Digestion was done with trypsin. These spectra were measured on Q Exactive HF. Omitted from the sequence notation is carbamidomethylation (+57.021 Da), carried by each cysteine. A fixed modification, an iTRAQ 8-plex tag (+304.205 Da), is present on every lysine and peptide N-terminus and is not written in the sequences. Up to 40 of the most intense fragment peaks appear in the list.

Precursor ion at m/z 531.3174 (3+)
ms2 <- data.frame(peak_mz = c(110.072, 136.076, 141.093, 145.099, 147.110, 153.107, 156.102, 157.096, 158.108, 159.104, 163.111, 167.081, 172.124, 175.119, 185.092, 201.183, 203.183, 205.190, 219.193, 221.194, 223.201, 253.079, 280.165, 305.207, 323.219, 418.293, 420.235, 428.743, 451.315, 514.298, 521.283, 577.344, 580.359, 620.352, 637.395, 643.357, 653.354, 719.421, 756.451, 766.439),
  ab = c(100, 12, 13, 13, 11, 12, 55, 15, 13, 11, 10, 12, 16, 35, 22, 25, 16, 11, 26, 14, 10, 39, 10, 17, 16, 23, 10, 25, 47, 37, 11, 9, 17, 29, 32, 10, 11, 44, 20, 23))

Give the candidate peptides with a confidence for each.
DTVVHVWK, 0.99

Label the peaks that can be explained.
110.072 = imm H, 420.235 = b1, 428.743 = b5++, 451.315 = y1, 521.283 = b2, 620.352 = b3, 637.395 = y2, 719.421 = b4

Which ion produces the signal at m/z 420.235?
m/z 420.235 is assigned as b1, that is, the first residue (D), charge 1+.

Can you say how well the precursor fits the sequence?
Calculation gives m/z 531.3187, hence an error of -2.5 ppm.

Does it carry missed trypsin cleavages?
Missed cleavages: none.

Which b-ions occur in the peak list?
b1, b2, b3, b4 and b5.